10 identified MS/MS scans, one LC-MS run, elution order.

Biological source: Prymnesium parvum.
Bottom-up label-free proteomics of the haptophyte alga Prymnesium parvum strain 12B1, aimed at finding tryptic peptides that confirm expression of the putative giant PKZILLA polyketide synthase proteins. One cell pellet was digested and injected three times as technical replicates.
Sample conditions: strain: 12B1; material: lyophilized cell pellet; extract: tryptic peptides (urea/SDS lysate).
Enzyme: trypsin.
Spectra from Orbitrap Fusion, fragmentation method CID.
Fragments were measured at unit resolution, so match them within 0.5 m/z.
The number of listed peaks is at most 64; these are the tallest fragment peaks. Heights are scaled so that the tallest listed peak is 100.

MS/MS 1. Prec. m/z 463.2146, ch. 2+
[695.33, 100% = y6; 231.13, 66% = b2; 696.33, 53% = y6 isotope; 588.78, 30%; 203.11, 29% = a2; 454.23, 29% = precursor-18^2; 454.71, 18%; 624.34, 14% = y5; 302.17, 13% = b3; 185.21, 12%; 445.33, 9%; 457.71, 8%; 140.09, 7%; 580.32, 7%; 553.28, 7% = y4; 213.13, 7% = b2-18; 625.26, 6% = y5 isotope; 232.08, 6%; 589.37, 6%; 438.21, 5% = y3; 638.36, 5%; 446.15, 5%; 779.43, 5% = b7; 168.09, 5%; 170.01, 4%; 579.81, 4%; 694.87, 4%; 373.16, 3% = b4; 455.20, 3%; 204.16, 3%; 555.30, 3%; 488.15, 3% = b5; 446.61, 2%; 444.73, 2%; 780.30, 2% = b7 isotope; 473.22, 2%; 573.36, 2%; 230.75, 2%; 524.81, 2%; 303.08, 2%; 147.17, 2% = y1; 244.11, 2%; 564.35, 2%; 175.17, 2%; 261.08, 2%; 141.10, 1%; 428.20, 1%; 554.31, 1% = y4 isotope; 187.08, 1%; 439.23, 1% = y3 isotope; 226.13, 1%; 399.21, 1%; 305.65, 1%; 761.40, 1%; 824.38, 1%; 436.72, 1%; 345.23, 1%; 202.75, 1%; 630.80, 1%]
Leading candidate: TEAADYQK (0.99)
Chemical formula: C39H60N10O16; Matched intensity: 66%; Bond coverage: 5 of 7

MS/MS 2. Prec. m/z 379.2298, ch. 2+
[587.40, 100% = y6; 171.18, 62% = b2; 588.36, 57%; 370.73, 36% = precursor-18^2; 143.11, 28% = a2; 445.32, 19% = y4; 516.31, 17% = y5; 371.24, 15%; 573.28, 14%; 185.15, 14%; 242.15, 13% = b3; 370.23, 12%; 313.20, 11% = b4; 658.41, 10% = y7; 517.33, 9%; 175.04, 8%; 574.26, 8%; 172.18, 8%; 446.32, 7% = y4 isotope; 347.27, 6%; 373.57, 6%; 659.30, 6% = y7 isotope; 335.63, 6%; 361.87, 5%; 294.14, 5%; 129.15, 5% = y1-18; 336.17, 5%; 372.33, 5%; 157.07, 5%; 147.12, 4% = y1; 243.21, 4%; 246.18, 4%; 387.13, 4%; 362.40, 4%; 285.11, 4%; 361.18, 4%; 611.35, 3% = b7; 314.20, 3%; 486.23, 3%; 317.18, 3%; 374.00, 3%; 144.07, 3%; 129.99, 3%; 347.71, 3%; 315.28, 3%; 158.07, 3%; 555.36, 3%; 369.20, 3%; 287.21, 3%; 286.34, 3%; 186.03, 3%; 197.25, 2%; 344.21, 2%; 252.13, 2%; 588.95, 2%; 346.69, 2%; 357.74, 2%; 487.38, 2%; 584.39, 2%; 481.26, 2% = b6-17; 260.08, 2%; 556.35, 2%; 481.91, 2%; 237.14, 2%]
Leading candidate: VAAAGQIK (0.99)
Chemical formula: C33H60N10O10; Matched intensity: 54%; Bond coverage: 5 of 7

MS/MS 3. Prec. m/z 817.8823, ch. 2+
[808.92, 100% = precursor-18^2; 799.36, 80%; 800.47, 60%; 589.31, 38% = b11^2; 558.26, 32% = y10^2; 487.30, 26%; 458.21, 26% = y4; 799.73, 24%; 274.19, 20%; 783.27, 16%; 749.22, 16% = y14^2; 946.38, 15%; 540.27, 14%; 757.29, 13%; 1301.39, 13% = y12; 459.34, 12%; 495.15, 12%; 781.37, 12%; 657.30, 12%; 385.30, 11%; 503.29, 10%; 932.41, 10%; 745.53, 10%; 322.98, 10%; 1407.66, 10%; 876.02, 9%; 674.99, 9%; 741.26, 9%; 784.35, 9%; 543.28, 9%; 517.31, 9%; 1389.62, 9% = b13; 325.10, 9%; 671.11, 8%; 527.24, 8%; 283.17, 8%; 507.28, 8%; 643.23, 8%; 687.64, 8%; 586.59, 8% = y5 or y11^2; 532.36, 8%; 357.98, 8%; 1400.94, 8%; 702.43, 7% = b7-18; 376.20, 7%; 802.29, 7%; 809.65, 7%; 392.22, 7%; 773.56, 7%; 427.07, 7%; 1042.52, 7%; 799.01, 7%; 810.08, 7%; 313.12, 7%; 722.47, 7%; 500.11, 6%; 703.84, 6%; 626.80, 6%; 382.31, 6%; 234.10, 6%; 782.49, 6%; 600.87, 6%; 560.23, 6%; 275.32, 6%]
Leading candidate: HPVEGEAEAEQPDVK (0.95)
Chemical formula: C69H107N19O27; Matched intensity: 28%; Bond coverage: 5 of 14

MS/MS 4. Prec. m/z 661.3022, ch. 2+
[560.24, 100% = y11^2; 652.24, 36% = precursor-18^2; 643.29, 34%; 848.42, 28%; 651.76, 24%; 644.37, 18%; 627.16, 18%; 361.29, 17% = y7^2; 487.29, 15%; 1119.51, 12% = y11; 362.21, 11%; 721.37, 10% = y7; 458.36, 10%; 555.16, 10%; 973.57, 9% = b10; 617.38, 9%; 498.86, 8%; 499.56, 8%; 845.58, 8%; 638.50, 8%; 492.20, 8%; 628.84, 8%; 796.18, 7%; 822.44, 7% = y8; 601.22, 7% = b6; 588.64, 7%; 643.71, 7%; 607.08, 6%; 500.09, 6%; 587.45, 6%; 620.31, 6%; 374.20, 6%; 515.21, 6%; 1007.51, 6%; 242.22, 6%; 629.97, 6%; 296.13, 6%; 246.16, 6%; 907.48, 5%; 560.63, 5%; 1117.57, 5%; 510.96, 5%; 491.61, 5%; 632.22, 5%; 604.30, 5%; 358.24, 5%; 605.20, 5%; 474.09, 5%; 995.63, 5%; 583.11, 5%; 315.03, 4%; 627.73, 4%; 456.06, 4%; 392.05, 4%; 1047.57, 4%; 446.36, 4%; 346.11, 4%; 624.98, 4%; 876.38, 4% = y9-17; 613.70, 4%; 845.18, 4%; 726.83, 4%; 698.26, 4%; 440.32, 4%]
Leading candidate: AMPEATGDTVSSR (0.90)
Chemical formula: C52H88N16O22S; Matched intensity: 32%; Bond coverage: 4 of 12

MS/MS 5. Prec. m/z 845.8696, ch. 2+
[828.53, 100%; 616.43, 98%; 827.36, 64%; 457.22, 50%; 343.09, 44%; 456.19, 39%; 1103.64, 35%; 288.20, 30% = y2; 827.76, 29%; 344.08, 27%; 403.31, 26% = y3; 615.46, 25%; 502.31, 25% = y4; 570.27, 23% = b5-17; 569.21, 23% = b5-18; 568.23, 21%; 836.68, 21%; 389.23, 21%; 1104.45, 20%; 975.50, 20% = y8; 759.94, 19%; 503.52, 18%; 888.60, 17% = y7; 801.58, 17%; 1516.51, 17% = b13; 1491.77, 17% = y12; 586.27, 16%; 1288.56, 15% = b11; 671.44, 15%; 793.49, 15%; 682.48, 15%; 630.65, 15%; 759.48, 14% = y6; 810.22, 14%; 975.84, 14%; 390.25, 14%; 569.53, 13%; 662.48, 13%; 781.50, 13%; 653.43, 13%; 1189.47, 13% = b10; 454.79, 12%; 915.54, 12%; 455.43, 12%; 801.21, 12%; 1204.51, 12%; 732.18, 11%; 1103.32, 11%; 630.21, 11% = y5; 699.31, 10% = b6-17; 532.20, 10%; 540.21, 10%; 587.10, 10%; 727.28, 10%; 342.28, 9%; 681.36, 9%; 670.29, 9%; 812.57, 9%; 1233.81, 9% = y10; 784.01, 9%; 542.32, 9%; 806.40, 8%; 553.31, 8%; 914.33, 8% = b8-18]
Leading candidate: AQEEEESEEQVDLR (0.99)
Chemical formula: C67H107N19O32; Matched intensity: 22%; Bond coverage: 10 of 13

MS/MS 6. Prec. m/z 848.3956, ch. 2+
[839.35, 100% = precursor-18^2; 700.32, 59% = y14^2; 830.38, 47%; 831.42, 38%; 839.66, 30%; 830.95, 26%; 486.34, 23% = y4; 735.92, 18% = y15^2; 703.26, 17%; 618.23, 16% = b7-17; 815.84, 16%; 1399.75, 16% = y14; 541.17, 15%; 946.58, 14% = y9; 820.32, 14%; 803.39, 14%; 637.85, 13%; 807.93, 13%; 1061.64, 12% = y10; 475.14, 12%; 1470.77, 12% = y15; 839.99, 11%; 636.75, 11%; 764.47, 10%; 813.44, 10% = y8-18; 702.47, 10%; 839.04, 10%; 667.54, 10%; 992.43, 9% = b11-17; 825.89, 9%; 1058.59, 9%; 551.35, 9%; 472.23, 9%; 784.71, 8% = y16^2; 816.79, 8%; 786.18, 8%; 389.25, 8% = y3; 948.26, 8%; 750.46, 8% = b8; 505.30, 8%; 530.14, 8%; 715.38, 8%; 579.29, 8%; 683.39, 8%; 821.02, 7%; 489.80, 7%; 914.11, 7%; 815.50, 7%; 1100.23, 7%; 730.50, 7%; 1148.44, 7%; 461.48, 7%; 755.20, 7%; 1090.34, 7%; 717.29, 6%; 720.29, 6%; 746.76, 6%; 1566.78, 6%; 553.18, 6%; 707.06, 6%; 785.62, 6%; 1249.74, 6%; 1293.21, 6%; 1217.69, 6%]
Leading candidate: QPAPGPSDDGSSNPLTR (0.99)
Chemical formula: C69H110N22O28; Matched intensity: 37%; Bond coverage: 7 of 16

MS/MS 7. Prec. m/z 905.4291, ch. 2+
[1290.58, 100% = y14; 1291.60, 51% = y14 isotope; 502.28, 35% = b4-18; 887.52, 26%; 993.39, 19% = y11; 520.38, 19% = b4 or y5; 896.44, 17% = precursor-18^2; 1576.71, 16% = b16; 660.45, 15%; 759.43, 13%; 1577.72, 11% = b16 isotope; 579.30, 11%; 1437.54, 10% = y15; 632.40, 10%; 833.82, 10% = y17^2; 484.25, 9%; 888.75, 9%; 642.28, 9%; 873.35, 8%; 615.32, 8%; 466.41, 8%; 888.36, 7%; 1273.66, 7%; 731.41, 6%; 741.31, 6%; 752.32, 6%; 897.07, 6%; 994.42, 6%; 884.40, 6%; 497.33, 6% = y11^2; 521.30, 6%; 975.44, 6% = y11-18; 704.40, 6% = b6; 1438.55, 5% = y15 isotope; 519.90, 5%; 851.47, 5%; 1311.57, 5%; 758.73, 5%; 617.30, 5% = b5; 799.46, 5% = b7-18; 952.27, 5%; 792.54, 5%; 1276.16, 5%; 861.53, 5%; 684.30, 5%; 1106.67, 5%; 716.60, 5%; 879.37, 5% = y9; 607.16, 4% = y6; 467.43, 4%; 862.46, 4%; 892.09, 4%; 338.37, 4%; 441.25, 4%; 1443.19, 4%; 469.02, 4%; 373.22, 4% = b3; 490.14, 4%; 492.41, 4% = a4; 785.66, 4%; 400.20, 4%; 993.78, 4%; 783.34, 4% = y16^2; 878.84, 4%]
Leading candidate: [+42.0106]-TTKFPSLGGSNASGNDSK (0.99)
Chemical formula: C75H120N22O30; Matched intensity: 55%; Bond coverage: 10 of 17

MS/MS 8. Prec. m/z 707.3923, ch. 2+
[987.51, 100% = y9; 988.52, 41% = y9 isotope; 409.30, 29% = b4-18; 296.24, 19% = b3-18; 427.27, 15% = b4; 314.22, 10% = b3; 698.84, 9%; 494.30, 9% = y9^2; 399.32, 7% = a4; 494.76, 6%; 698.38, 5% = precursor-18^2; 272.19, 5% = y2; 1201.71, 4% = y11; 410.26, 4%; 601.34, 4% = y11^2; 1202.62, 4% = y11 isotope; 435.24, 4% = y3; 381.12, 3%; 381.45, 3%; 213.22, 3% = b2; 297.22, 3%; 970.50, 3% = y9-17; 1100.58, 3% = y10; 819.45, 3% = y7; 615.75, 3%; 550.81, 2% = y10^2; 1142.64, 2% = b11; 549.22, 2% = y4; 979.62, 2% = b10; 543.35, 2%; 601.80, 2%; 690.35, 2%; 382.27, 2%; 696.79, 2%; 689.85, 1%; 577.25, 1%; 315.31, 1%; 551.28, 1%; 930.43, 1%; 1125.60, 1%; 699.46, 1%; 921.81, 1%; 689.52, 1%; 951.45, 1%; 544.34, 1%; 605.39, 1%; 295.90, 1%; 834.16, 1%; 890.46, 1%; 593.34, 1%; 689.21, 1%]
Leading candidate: LVTIPANGVNYPR (0.99)
Chemical formula: C64H104N18O18; Matched intensity: 82%; Bond coverage: 7 of 12

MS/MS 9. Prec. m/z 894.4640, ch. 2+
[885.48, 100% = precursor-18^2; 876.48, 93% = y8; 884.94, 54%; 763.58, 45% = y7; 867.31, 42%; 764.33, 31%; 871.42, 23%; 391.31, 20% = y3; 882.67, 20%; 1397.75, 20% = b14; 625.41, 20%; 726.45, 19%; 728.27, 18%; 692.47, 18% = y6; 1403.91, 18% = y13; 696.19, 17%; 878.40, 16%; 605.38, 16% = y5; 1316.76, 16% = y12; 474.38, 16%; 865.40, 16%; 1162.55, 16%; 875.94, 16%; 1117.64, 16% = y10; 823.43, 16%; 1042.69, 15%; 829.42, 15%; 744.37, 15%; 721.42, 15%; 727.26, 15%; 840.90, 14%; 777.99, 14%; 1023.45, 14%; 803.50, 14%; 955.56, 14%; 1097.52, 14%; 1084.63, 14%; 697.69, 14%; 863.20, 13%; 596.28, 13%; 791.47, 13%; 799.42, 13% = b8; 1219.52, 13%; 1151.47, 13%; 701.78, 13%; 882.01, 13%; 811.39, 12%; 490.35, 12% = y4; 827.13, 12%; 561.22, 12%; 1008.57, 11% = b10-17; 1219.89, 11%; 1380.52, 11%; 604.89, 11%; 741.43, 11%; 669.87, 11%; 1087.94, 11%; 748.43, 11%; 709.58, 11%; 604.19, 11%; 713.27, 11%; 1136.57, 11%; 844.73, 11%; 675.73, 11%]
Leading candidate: QQGASAQQLLASDVFPK (0.99)
Chemical formula: C78H126N22O26; Matched intensity: 33%; Bond coverage: 10 of 16

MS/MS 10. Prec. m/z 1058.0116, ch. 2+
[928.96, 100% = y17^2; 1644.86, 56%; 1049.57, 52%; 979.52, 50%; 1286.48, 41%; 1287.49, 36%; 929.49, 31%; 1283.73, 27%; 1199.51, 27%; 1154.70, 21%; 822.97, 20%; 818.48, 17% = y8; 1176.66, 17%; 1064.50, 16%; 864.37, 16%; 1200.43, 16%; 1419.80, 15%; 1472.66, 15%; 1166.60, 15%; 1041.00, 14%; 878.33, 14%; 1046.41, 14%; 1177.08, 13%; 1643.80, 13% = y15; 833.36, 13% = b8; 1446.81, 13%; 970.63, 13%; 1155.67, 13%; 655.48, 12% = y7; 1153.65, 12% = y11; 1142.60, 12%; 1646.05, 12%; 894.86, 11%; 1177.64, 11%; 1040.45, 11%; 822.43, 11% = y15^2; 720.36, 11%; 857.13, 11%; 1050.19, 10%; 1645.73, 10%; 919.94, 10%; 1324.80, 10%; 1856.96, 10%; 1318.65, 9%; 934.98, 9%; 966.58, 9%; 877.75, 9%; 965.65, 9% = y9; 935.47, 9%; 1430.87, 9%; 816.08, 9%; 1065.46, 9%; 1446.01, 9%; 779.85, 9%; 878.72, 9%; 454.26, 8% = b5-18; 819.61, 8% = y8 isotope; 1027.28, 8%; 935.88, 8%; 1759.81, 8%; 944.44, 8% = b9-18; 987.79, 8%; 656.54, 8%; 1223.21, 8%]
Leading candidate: TGTPDPTYETSFYGGPLLAK (0.90)
Chemical formula: C97H143N21O32; Matched intensity: 20%; Bond coverage: 7 of 19